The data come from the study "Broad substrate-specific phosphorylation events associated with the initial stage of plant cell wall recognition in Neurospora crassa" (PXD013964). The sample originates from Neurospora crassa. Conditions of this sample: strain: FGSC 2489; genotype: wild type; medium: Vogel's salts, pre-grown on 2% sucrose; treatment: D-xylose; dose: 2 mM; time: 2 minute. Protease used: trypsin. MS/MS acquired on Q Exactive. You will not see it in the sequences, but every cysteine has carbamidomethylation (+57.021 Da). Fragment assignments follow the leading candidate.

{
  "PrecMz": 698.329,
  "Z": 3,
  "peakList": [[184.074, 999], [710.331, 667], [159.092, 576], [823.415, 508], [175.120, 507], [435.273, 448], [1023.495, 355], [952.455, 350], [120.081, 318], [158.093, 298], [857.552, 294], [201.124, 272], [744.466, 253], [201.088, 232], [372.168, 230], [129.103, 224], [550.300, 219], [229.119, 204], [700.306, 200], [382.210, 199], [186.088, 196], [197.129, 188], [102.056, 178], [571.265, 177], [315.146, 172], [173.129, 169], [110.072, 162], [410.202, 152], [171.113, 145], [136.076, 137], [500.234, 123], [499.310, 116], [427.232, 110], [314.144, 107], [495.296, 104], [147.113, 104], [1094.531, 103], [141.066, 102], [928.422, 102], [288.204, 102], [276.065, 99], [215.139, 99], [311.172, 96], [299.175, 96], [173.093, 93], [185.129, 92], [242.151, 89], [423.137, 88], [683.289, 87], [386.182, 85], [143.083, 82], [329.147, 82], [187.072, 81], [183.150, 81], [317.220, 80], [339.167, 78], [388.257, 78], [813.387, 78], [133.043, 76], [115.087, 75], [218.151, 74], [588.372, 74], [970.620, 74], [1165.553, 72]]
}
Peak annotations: 175.120 -> y1 +R, 288.204 -> y2 +L, 435.273 -> y3 +F, 550.300 -> y4 +D, 710.331 -> y5 +C, 823.415 -> y6 +L, 952.455 -> y7 +E, 1023.495 -> y8 +A, 1094.531 -> y9 +A, 186.088 -> b2 +NA, 372.168 -> b3 +W, 571.265 -> b5 +QA, 700.306 -> b6 +E, 813.387 -> b7 +I, 928.422 -> b8 +D, 158.093 -> a2, 115.087 -> internal-AA-CO, 143.083 -> internal-AA, 173.093 -> internal-AE-CO, 187.072 -> internal-DA, 201.088 -> internal-AE, 201.124 -> internal-ID-CO, 229.119 -> internal-ID, 276.065 -> internal-CD, 315.146 -> internal-WQ, 329.147 -> internal-QAE, 386.182 -> internal-AWQ, 423.137 -> internal-CDF, 102.056 -> imm E, 120.081 -> imm F, 133.043 -> imm C(cam), 159.092 -> imm W
Suggested sequence: NAWQAEIDAAAELCDFLR - 99%
Chemical formula: C91H137N25O30S
Calculated monoisotopic mass: 2091.9684 Da
Share of listed intensity explained: 60%
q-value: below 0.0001
Measured neutral mass: 2091.965 Da